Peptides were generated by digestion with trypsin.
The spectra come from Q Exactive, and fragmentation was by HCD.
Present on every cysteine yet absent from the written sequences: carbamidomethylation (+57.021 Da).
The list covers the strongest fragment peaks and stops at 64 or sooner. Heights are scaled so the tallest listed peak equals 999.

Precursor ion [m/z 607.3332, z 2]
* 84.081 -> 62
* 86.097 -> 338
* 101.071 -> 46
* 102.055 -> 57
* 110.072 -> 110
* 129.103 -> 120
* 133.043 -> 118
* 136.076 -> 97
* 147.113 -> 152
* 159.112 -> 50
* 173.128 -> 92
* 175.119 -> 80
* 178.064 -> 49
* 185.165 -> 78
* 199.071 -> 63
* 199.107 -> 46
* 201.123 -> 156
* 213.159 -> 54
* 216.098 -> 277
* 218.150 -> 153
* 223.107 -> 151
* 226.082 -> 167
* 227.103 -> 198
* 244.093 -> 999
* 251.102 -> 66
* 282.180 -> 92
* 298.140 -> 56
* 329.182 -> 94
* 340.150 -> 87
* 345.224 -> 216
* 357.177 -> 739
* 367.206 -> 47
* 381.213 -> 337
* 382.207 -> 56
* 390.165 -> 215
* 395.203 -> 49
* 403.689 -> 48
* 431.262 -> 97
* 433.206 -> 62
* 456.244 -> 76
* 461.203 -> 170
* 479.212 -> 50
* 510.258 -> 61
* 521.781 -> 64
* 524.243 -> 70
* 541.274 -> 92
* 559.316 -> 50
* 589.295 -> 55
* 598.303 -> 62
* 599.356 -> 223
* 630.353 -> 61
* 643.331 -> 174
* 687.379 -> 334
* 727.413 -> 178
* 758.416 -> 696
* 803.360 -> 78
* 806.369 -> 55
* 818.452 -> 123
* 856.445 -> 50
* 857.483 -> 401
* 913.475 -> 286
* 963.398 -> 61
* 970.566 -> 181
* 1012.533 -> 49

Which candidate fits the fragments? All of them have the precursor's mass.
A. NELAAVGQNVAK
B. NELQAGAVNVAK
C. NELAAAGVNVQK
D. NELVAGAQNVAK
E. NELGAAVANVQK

NELVAGAQNVAK, labeled D. b and y ions with a match: 8 for A, 7 for B, 5 for C, 12 for D and 6 for E.

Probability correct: 99%
Assignments: 84.081 imm. K-NH3; 86.097 imm. L/I; 101.071 imm. Q; 102.055 imm. E; 129.103 y(1)-H2O; 147.113 y(1); 185.165 LV-CO internal; 201.123 y(2)-NH3; 213.159 LV internal; 216.098 a(2); 218.150 y(2); 226.082 b(2)-H2O; 244.093 b(2); 329.182 a(3); 340.150 b(3)-NH3; 357.177 b(3); 431.262 y(4); 456.244 b(4); 510.258 b(5)-NH3; 559.316 y(5); 630.353 y(6); 687.379 y(7); 758.416 y(8); 857.483 y(9); 970.566 y(10)